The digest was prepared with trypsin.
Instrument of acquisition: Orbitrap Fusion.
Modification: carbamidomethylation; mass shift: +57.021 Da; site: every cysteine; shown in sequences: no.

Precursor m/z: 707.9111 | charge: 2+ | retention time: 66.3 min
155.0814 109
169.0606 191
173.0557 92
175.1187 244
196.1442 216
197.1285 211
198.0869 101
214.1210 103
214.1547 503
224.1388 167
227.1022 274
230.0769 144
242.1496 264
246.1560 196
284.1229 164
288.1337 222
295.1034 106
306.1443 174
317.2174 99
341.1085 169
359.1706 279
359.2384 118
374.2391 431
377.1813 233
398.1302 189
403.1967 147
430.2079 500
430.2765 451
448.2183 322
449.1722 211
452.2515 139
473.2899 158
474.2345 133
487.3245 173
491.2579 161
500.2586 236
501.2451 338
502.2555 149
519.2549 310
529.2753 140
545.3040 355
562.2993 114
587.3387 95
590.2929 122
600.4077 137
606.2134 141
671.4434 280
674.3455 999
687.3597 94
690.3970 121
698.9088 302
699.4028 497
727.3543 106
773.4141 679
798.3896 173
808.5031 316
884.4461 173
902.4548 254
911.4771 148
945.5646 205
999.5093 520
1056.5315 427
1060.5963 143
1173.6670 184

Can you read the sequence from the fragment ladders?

From precursor m/z 707.9111 and charge 2+, the neutral mass comes to 1413.808 Da.

The y ions, taken from the C-terminus, build up from water plus a proton (19.018):
y? 317.2174: +298.1996 = an unresolved gap
y? 374.2391: +57.0217 = G
y? 487.3245: +113.0854 = L/I
y? 600.4077: +113.0832 = L/I
y? 671.4434: +71.0357 = A
y? 808.5031: +137.0597 = H
y? 945.5646: +137.0615 = H
y? 1060.5963: +115.0317 = D
y? 1173.6670: +113.0707 = L/I
Interval from the last y ion to the full peptide (MH+): 241.15 = a gap (could be L/I + Q, in either order)

Together the steps give (241.15 Da)LDHHALLG(298.1996 Da), with each open stretch written as its mass. I and L are not distinguished.

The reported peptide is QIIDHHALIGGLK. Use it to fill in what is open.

QI accounts for the 241.15 gap (calc. 241.143).
GLK accounts for the 298.1996 gap (calc. 298.200).
Calculated mass 1413.809 Da; observed 1413.808 Da.

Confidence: confident, 99%
Assignments:
- a2, 214.1547
- b2-H2O, 224.1388
- b2, 242.1496
- y3, 317.2174
- y4, 374.2391
- b4-H2O, 452.2515
- y9²⁺, 473.2899
- y5, 487.3245
- y11²⁺, 587.3387
- b5-NH3, 590.2929
- y6, 600.4077
- y7, 671.4434
- prec-H2O²⁺, 698.9088
- prec-NH3²⁺, 699.4028
- b6-NH3, 727.3543
- b7-NH3, 798.3896
- y8, 808.5031
- b8-NH3, 911.4771
- y9, 945.5646
- y10, 1060.5963
- y11, 1173.6670
Probable co-eluting peptide: EGGDGPEVEDALAR/2 at m/z 707.83, with y1 175.1187, y2 246.1560, y3 359.2384, y4 430.2765, y5 545.3040, y6 674.3455, y7 773.4141, y8 902.4548, y9 999.5093, y10 1056.5315